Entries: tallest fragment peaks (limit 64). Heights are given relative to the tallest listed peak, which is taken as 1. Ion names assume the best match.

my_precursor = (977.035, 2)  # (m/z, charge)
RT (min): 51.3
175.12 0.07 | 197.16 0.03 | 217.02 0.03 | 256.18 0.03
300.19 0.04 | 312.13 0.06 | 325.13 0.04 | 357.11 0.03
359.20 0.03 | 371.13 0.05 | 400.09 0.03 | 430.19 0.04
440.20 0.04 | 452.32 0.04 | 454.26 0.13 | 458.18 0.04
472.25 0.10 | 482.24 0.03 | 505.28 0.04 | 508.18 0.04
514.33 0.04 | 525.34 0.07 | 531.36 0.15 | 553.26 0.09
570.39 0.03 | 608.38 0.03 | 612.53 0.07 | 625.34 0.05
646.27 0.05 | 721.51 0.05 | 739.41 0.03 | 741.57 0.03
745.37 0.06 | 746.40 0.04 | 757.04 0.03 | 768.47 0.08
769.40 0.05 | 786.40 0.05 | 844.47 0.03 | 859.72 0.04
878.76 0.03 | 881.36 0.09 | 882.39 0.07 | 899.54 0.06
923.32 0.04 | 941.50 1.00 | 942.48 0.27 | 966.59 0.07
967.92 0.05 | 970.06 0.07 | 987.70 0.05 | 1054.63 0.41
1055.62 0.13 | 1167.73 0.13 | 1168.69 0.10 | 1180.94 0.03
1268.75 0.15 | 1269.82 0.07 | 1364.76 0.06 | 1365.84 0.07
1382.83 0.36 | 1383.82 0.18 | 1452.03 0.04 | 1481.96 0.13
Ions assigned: 175.12: y1 | 531.36: y4 | 646.27: y5 | 745.37: y6 | 844.47: y7 | 941.50: y8 | 1054.63: y9 | 1167.73: y10 | 1268.75: y11 | 1382.83: y12 | 1481.96: y13 | 741.57: y13^2+ | 256.18: b3 | 371.13: b4 | 472.25: b5 | 786.40: b8 | 899.54: b9 | 514.33: y4-NH3 | 1364.76: y12-H2O | 1365.84: y12-NH3 | 454.26: b5-H2O | 553.26: b6-H2O | 768.47: b8-H2O | 942.48: y8 isotope | 1055.62: y9 isotope | 1168.69: y10 isotope | 1269.82: y11 isotope | 1383.82: y12 isotope
Likeliest peptide: AAIDTVNTLLPVVDNLER
P(correct): 99%
Other candidates: nothing close
Molecular formula: C85H145N23O29
Monoisotopic mass: 1952.0579 Da
Share of listed intensity explained: 72%
Bonds covered: 13 of 17
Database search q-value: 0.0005
Species: Ruminiclostridium cellulolyticum
Termini: one end was not made by the enzyme
Order taken from the database: A1-I3, N15-E17

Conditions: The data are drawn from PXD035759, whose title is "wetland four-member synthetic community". Recorded for this sample: organism: Ruminiclostridium cellulolyticum + Desulfovibrio vulgaris + Methanospirillum hungatei + Methanosaeta concilii; strain: H10 + Hildenborough + JF-1 + GP6; material: cells (quad-culture cell pellet); medium: modified VM medium with 10 g/L cellulose. Digestion of the proteins employed trypsin. These are HCD spectra acquired on LTQ Orbitrap Elite. MS2 resolution: low (0.5 m/z tolerance).